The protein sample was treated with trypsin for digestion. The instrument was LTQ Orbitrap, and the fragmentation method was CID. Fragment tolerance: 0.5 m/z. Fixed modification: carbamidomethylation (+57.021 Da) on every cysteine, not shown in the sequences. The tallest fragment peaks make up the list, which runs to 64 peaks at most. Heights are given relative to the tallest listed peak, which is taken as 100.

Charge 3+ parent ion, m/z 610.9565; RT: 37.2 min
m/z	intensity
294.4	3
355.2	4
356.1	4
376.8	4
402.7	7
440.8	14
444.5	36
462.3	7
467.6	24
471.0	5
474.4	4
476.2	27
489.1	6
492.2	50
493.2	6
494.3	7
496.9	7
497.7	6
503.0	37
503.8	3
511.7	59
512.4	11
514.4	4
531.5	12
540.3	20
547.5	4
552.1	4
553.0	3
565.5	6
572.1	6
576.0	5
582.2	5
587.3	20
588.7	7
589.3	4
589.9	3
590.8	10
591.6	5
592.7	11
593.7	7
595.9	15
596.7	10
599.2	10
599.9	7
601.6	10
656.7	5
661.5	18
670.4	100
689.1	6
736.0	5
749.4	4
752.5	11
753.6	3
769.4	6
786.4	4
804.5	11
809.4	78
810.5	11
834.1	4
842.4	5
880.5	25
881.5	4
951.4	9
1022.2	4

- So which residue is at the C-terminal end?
  K (lysine).

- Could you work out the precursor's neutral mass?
  1829.848 Da, the result of (m/z minus 1.00728) times 3.

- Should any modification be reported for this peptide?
  No modifications to list.

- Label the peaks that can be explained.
  492.2 (y4), 752.5 (y6), 809.4 (y7), 880.5 (y8), 440.8 (y8^2), 514.4 (y9^2), 689.1 (b5), 804.5 (b6), 951.4 (b7), 476.2 (b7^2), 511.7 (b8^2), 540.3 (b9^2), 670.4 (b11^2), 769.4 (b13^2), 587.3 (y5-H2O), 503.0 (b8-H2O^2), 531.5 (b9-H2O^2), 661.5 (b11-H2O^2), 493.2 (y4 isotope), 753.6 (y6 isotope), 810.5 (y7 isotope), 881.5 (y8 isotope)

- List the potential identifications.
  CREENDFAGFLPTFK, confident, 99%

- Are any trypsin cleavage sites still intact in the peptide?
  Total missed: 1 (after R2).

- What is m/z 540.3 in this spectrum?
  You are looking at b9^2 at m/z 540.3, which corresponds to the first 9 residues (CREENDFAG), charge 2+.

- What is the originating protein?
  carboxypeptidase Taq (Tb11.02.0100, Q386R0), residues 117 to 131.

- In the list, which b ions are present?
  b5, b6, b7, b8, b9, b11 and b13.